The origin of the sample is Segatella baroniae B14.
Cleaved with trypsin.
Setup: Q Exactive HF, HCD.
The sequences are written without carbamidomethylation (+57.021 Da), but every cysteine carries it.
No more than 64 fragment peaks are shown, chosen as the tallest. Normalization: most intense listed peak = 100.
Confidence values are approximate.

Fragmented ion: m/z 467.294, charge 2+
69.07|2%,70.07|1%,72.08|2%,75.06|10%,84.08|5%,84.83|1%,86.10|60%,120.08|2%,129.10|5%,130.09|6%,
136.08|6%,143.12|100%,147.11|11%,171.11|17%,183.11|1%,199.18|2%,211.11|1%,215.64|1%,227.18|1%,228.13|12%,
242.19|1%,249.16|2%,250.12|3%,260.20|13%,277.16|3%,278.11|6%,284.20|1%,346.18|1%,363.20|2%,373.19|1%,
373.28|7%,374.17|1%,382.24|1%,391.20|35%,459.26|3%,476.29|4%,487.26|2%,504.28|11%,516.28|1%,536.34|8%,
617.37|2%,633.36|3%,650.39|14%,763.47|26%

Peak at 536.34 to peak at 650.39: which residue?
They sit 114.05 apart, and that matches asparagine (N) (residue mass 114.04).

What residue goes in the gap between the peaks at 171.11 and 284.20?
With a residue mass of 113.08, leucine or isoleucine (L/I) matches the gap of 113.09.

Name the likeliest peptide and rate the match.
GILNYIIK
P(correct): 0.99

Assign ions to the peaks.
84.08 -> immonium K-NH3, 86.10 -> immonium L/I, 129.10 -> y1-H2O, 130.09 -> y1-NH3, 136.08 -> immonium Y, 143.12 -> a2, 147.11 -> y1, 171.11 -> b2, 199.18 -> int IL-CO, 227.18 -> int IL, 228.13 -> int LN, 242.19 -> y2-H2O, 249.16 -> int YI-CO, 250.12 -> int NY-CO, 260.20 -> y2, 277.16 -> int YI, 278.11 -> int NY, 284.20 -> b3, 373.28 -> y3, 382.24 -> y6(2+), 391.20 -> int LNY, 504.28 -> int ILNY, 536.34 -> y4, 633.36 -> y5-NH3, 650.39 -> y5, 763.47 -> y6

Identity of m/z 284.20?
m/z 284.20 represents b3, namely the first 3 residues (GIL), charge 1+.

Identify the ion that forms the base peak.
Assignment for m/z 143.12: a2, i.e. the first 2 residues (GI), charge 1+, minus CO.